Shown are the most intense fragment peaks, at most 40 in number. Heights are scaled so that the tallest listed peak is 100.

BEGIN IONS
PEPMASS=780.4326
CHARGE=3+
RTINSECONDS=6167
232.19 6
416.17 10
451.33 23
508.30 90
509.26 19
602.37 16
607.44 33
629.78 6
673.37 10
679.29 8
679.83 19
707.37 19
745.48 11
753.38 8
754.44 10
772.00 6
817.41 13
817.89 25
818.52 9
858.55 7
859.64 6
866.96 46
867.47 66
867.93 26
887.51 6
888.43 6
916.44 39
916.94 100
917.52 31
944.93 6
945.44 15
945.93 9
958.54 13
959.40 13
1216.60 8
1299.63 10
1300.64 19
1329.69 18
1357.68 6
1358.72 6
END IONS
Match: [TMTpro]-ITAGEGFDYVFEVVGK[TMTpro]
Confidence: highly likely, 90%
Formula: C97[13C]14H169N19[15N]4O31
Calculated mass: 2338.2706 Da
Explained intensity: 50%
Backbone bonds with an ion: 7 of 15
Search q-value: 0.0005
Protein: Alcohol dehydrogenase (KY5_2365c, A0A291Q7B1)
Protein positions: 240-255
Neutral mass: 2338.276 Da
Assigned peaks: y1 451.33, y2 508.30, y2 M+1 509.26, y3 607.44, b9++ 629.78, b10++ 679.83, b11++ 753.38, b12++ 817.89, b13++ 866.96, b14++ 916.94, b15++ 945.44, b10 1357.68, b10 M+1 1358.72

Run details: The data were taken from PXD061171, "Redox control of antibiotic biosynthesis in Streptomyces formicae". Species of origin: Streptomyces formicae. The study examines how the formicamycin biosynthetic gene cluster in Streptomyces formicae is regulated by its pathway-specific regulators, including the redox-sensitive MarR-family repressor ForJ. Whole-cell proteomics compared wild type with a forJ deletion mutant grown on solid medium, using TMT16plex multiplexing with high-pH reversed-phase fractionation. The sample: material: whole-cell biomass; medium: SFM agar; time: 5 days growth. Digested with trypsin. Acquired on Orbitrap Eclipse with CID. Expect fragment mass errors of up to 0.5 m/z.